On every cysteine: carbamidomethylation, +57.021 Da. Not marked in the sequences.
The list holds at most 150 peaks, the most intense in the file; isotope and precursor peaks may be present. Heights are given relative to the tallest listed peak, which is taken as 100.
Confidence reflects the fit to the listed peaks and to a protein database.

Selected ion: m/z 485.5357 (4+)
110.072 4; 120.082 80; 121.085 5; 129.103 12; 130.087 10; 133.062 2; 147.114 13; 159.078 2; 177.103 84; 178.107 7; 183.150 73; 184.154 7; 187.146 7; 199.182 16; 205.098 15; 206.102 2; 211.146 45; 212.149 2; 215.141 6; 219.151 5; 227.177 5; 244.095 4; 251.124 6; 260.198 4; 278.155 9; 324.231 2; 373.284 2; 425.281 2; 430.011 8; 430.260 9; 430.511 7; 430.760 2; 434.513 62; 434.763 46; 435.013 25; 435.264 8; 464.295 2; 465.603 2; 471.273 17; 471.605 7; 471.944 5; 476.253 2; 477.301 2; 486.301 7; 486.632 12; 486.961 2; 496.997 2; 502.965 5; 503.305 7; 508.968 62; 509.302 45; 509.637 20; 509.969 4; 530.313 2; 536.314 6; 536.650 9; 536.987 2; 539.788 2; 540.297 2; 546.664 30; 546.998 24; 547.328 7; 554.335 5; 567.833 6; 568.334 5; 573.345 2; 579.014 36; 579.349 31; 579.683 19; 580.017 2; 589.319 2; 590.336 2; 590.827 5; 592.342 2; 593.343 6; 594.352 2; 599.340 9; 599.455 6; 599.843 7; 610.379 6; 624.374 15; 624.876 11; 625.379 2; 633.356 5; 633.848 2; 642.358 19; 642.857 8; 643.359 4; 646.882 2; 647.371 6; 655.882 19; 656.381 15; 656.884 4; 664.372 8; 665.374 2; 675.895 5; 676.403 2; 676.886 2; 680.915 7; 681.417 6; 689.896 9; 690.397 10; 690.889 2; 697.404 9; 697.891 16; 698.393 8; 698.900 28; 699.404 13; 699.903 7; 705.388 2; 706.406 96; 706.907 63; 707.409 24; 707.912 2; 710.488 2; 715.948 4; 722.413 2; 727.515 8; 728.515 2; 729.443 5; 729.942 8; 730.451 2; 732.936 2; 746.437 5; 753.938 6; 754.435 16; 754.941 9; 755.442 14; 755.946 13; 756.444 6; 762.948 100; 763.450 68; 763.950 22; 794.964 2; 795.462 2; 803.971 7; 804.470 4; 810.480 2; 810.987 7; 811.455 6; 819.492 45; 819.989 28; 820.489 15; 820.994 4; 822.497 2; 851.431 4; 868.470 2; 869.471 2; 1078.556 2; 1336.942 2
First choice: GFPLITITVRGRNVHMK
Chance of being right: 0.99
Runners-up: none
Molecular formula: C87H147N27O21S | Intensity explained: 58% | Cleavages seen: 7 of 16 | Source protein: Endoplasmic reticulum aminopeptidase 1 (ERAP1, Q9NZ08) | Residues: 529-545 | Species: Homo sapiens | Neutral mass: 1938.114 Da | Order not fixed by the main ion series: G1-F2, T8-H15
Fragment ions: 706.406 (y12++), 177.103 (a2), 120.082 (Imm-F), 183.150 (internal-PL-CO), 706.907 (y12++ M+1), 434.513 (y15++++), 434.763 (y15++++ M+1), 211.146 (internal-PL), 819.492 (y14++), 579.014 (y15+++), 579.349 (y15+++ M+1), 546.664 (y14+++), 819.989 (y14++ M+1), 435.013 (y15++++ M+2), 546.998 (y14+++ M+1), 707.409 (y12++ M+2), 579.683 (y15+++ M+2), 655.882 (y11++), 471.273 (y12+++), 199.182 (internal-LI-CO), 697.891 (y12-NH3++), 820.489 (y14++ M+2), 656.381 (y11++ M+1), 205.098 (b2), 147.114 (y1), 129.103 (y1-H2O), 130.087 (y1-NH3), 599.340 (y10++), 278.155 (y2), 697.404 (y12-H2O++), 698.393 (y12-NH3++ M+1), 435.264 (y15++++ M+3), 471.605 (y12+++ M+1), 547.328 (y14+++ M+2), 184.154 (internal-PL-CO M+1), 178.107 (a2 M+1), 599.843 (y10++ M+1), 187.146 (internal-IT-CO), 647.371 (y11-NH3++), 753.938 (y13-H2O++), 215.141 (internal-IT), 121.085 (Imm-F M+1), 227.177 (internal-LI), 590.827 (y10-NH3++), 656.884 (y11++ M+2), 110.072 (Imm-H), 820.994 (y14++ M+3), 707.912 (y12++ M+3), 540.297 (y9-NH3++), 324.231 (internal-PLI), 590.336 (y10-H2O++), 206.102 (b2 M+1), 212.149 (internal-PL M+1), 580.017 (y15+++ M+3), 425.281 (internal-PLIT), 810.480 (y14-H2O++), 646.882 (y11-H2O++)

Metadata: The sample derives from Homo sapiens. Protein digestion was performed with trypsin. Fragmentation | HCD.